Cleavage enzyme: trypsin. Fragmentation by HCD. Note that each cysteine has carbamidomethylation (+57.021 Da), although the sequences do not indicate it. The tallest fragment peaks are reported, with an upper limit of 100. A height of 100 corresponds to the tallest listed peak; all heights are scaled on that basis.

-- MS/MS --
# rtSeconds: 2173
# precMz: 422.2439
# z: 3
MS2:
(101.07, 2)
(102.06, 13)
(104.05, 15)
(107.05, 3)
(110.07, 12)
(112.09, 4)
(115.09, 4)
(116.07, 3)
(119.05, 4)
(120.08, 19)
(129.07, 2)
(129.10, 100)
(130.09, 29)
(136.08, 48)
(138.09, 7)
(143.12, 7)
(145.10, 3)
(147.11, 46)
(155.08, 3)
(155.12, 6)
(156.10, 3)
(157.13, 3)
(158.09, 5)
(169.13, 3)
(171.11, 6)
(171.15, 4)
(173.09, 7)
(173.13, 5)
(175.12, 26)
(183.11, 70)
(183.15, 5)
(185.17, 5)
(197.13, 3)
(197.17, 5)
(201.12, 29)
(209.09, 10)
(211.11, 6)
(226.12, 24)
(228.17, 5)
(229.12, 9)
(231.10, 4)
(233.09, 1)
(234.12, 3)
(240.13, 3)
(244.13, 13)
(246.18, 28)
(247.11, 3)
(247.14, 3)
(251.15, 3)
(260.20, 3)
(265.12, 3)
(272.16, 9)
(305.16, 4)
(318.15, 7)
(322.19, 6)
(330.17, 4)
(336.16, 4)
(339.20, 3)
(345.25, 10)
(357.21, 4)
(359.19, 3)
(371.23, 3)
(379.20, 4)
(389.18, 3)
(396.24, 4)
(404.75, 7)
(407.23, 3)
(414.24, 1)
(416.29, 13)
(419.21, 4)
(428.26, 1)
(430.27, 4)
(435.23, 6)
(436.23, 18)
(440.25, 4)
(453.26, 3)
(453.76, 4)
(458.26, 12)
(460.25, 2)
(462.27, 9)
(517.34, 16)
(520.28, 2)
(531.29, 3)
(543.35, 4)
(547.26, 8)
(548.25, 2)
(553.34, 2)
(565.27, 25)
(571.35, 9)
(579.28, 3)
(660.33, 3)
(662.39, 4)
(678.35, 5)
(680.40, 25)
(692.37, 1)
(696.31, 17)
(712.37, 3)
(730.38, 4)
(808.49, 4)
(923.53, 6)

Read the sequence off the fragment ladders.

The precursor m/z of 422.2439 at charge 3+ translates to a neutral mass of 1263.710 Da.

y series, read from the C-terminus, beginning at water plus a proton (19.018):
y1 147.11: +128.09 = K
y2 246.18: +99.07 = V
y3 345.25: +99.07 = V
y4 416.29: +71.04 = A
y5 517.34: +101.05 = T
y6 680.40: +163.06 = Y
y7 808.49: +128.09 = K
y8 923.53: +115.04 = D
How far from the last y ion to MH+? 341.19 = unidentified residues

Combined: {341.19}DKYTAVVK. These steps give only the mass of each gap.

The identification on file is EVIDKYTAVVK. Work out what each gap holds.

Gap 341.19 -> EVI (341.195)
Whole peptide: calculated 1263.707 Da, measured 1263.710.

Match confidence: 0.99
Fragment ions: 102.06: a1, 129.10: y1-H2O, 130.09: y1-NH3, 136.08: Y immonium, 147.11: y1, 173.13: y3++, 201.12: a2, 211.11: b2-H2O, 228.17: y2-H2O, 229.12: b2, 246.18: y2, 272.16: internal TAV, 318.15: internal YTA-H2O, 336.16: internal YTA, 345.25: y3, 357.21: internal IDK, 371.23: internal TAVV, 396.24: y7-NH3++, 404.75: y7++, 416.29: y4, 435.23: internal YTAV, 453.26: y8-H2O++, 453.76: y8-NH3++, 462.27: y8++, 517.34: y5, 520.28: internal IDKY, 662.39: y6-H2O, 680.40: y6, 730.38: b6-H2O, 808.49: y7, 923.53: y8